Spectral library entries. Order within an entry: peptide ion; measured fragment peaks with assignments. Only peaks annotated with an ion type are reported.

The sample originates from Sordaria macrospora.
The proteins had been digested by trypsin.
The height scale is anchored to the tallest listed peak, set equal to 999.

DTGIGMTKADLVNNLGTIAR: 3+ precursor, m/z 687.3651
(175.119 152) y1+
(189.086 150) a2+
(199.071 163) b2-H2O+
(217.081 124) b2+
(230.149 95) internal-TK
(256.093 404) b3-H2O+
(274.103 190) b3+
(460.286 85) y4+
(517.310 999) y5+
(630.395 309) y6+
(744.439 271) y7+
(841.450 178) y8-NH3+
(858.476 689) y8+
(957.552 125) y9+
(990.449 174) b10+
(1103.534 182) b11+
(1185.651 135) y11+
(1256.699 157) y12+
(1384.793 75) y13+
Probability correct: 99%